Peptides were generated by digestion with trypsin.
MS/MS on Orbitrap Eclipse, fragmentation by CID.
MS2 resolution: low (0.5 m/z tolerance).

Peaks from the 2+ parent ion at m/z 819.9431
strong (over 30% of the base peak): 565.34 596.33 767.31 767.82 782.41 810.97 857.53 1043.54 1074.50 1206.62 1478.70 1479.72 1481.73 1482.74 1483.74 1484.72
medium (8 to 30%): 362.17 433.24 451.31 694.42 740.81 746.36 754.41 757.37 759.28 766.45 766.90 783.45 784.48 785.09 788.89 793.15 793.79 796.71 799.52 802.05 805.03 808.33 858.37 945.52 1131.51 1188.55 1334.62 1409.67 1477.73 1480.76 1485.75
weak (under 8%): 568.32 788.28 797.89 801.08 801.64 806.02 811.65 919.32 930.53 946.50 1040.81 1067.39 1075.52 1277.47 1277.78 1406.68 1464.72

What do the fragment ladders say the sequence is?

A neutral mass of 1637.872 Da follows from the precursor at m/z 819.9431 with charge 2+.

y ladder, starting at 19.018 for water plus a proton, read from the C-terminus:
y1 451.31: +432.29 = K(+304.21)
y? 565.34: +114.03 = a mass that would fit N, or G + G
y? 694.42: +129.08 = E
y? 857.53: +163.11 = Y
y? 1043.54: +186.01 = W
y? 1206.62: +163.08 = Y
y? 1277.78: +71.16 = A
Gap between the last y ion and the whole peptide (MH+): 361.10 = G with the terminal +304.21

Starting from a proton (1.007), the b series reads from the N-terminus:
b1 362.17: +361.16 = G with the terminal +304.21
b2 433.24: +71.07 = A
b3 596.33: +163.09 = Y
b4 782.41: +186.08 = W
b5 945.52: +163.11 = Y
b6 1074.50: +128.98 = E
b7 1131.51: +57.01 = G
b8 1188.55: +57.04 = G
Delta mass, final b ion to full peptide (MH+ minus water): 432.32 = K(+304.21)

Match: [TMTpro]-GAYWYEGGK[TMTpro], calculated mass 1637.870 Da.

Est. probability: 0.99
What each peak is: 1074.50 = b6, 565.34 = y3, 810.97 = precursor-H2O++, 857.53 = y5, 1043.54 = y6, 596.33 = b3, 782.41 = b4, 1206.62 = y7, 945.52 = b5, 694.42 = y4, 433.24 = b2, 451.31 = y1, 754.41 = a4, 1131.51 = b7, 1188.55 = b8, 783.45 = b4 M+1, 362.17 = b1, 858.37 = y5 M+1, 1075.52 = b6 M+1, 568.32 = a3, 946.50 = b5 M+1, 1277.78 = y8